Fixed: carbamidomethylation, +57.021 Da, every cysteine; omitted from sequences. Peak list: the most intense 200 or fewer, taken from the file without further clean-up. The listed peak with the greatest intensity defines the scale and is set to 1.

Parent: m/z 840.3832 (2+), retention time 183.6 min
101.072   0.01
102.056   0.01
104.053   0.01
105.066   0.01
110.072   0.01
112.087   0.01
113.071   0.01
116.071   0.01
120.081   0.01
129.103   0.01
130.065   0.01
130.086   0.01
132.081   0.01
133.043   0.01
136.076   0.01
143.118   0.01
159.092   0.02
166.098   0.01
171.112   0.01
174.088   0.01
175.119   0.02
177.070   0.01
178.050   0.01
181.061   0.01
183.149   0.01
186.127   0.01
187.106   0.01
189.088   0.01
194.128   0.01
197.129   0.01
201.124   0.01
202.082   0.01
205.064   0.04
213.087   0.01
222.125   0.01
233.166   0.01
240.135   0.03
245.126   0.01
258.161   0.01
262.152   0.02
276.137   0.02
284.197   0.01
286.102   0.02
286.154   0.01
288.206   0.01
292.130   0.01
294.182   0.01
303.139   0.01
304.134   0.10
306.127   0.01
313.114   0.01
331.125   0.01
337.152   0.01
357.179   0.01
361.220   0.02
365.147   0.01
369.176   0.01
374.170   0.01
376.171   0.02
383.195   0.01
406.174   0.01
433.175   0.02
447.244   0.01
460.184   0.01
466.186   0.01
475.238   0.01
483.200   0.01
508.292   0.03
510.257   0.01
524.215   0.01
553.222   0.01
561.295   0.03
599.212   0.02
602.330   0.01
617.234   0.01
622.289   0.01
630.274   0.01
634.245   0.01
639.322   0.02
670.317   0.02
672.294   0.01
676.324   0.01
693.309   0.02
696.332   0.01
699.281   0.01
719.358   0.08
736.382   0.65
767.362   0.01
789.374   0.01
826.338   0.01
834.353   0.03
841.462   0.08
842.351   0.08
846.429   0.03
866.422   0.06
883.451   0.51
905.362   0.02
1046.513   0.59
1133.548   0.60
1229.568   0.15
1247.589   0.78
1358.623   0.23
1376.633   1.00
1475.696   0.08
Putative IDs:
* M(+15.99)GVENSYFPMFVSR: secure, 99%
Modified residues: oxidation on M1 | Calculated monoisotopic mass: 1678.7483 Da | Matched intensity: 88% | Neutral mass: 1678.752 Da
Peak labels: 102.056 = Imm-E | 104.053 = Imm-M | 112.087 = Imm-R-NH3 | 120.081 = Imm-F | 136.076 = Imm-Y | 174.088 = NS-CO internal | 175.119 = y_1 | 177.070 = a_2 | 187.106 = VS internal | 202.082 = NS internal | 205.064 = b_2 | 240.135 = b_3-CH4SO | 245.126 = y_2-NH3 | 262.152 = y_2 | 276.137 = a_3 | 304.134 = b_3 | 313.114 = ENS-H2O internal | 331.125 = ENS internal | 361.220 = y_3 | 365.147 = NSY internal | 369.176 = b_4-CH4SO | 376.171 = FPM internal | 433.175 = b_4 | 475.238 = PMFV internal | 508.292 = y_4 | 634.245 = b_6 | 719.358 = y_6-NH3 | 736.382 = y_6 | 866.422 = y_7-NH3 | 883.451 = y_7 | 1046.513 = y_8 | 1133.548 = y_9 | 1229.568 = y_10-H2O | 1247.589 = y_10 | 1358.623 = y_11-H2O | 1376.633 = y_11 | 1475.696 = y_12

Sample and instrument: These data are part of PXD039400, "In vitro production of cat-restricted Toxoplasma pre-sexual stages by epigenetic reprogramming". Species listed for the study: Homo sapiens and Toxoplasma gondii RH. Sample conditions: strain: RH AP2XII-1 mAID / AP2XI-2 mAID; material: infected human foreskin fibroblast cells; genotype: AP2XII-1 and AP2XI-2 conditional double knockdown (auxin-inducible degron); treatment: indole-3-acetic acid (AP2 depletion); time: 48 h; medium: DMEM with 10% fetal bovine serum. The proteins had been digested by trypsin. Spectrometer: Q Exactive HF.